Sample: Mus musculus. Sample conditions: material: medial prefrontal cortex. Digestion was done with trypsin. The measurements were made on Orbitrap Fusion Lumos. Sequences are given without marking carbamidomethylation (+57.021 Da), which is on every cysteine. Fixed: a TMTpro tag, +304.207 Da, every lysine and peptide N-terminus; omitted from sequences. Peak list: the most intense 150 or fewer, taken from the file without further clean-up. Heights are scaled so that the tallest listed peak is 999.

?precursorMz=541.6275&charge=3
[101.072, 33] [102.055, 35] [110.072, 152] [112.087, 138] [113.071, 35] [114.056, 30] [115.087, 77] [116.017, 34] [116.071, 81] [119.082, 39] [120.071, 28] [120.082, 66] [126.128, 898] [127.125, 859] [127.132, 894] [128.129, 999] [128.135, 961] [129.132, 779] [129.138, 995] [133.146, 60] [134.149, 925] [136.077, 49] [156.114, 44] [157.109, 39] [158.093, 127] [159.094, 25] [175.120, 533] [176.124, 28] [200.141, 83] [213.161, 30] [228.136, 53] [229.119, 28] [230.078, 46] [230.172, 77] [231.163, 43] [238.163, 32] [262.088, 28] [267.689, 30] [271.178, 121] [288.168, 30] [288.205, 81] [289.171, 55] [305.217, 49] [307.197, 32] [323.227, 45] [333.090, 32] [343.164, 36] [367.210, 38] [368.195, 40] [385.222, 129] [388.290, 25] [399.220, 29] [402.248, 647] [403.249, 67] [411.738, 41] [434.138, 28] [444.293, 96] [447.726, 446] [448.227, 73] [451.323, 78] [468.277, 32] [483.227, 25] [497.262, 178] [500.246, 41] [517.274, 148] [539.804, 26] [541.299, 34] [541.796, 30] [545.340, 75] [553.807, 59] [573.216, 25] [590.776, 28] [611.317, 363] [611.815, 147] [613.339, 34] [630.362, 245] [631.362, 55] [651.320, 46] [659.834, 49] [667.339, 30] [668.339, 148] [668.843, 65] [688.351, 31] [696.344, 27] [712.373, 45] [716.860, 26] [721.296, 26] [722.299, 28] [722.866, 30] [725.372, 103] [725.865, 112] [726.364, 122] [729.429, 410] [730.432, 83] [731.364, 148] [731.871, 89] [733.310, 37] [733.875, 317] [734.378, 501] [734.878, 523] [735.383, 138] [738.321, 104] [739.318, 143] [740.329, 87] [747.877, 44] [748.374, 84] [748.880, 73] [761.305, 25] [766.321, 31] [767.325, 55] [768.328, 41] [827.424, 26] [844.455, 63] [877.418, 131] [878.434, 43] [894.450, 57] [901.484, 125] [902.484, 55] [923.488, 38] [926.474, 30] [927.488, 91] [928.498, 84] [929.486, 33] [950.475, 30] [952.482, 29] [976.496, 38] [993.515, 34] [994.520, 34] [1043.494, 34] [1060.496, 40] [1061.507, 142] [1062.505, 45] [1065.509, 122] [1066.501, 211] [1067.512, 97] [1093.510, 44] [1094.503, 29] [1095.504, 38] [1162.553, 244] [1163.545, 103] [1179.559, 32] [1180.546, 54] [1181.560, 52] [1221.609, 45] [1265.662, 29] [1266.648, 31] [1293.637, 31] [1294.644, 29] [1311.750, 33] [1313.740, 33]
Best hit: RTCGDVLDNLR (99%)
Intensity explained: 69%
Neutral mass: 1621.861 Da
Interpreted peaks: R-NH3 immonium at 112.09, reporter at 126.13, reporter at 127.13, reporter at 127.13, reporter at 128.13, reporter at 128.14, reporter at 129.13, reporter at 129.14, reporter at 133.15, reporter at 134.15, y(1)-H2O at 157.11, y(1)-NH3 at 158.09, y(1) at 175.12, y(1) 13C at 176.12, int(NL-CO) at 200.14, int(VL) at 213.16, int(NL) at 228.14, int(LD) at 229.12, int(DN) at 230.08, b(1)^2 at 231.16, int(TC) at 262.09, y(2)-NH3 at 271.18, y(2) at 288.21, whole tag at 305.22, int(CGD) at 333.09, int(LDN) at 343.16, y(3)-NH3 at 385.22, y(3) at 402.25, y(3) 13C at 403.25, int(TCGD) at 434.14, b(5)^2 at 447.73, b(5)^2 13C at 448.23, b(6)^2 at 497.26, y(4)-NH3 at 500.25, y(4) at 517.27, b(2)-NH3 at 545.34, b(7)^2 at 553.81, b(8)^2 at 611.32, b(8)^2 13C at 611.82, y(5)-NH3 at 613.34, y(5) at 630.36, y(5) 13C at 631.36, b(9)-NH3^2 at 659.83, b(9)^2 at 668.34, b(9)^2 13C at 668.84, y(6) at 729.43, y(6) 13C at 730.43, y(7)-NH3 at 827.42, y(7) at 844.46, b(5)-NH3 at 877.42, b(5) at 894.45, y(8) at 901.48, y(8) 13C at 902.48, b(6)-NH3 at 976.50, b(6) at 993.52, b(6) 13C at 994.52, y(9)-H2O at 1043.49, y(9) at 1061.51, y(9) 13C at 1062.51, y(10) at 1162.55